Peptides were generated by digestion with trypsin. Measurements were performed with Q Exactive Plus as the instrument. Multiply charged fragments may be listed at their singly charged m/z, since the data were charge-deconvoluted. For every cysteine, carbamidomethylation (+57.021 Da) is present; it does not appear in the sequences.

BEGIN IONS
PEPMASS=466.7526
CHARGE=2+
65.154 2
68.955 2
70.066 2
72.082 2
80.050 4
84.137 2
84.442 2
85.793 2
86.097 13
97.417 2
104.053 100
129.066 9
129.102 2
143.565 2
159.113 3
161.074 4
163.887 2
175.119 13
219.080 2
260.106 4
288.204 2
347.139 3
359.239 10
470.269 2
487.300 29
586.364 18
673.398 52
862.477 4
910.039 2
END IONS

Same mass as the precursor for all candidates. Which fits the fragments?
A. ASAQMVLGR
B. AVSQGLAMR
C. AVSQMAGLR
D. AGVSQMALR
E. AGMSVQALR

Final answer: E, AGMSVQALR.

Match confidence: 0.99
Labelled peaks:
| m/z | ion |
|---|---|
| 72.08 | immonium V |
| 86.10 | immonium L/I |
| 104.05 | immonium M |
| 129.07 | b2+ |
| 175.12 | y1+ |
| 219.08 | int. MS |
| 260.11 | b3+ |
| 288.20 | y2+ |
| 347.14 | b4+ |
| 359.24 | y3+ |
| 470.27 | y4-NH3+ |
| 487.30 | y4+ |
| 586.36 | y5+ |
| 673.40 | y6+ |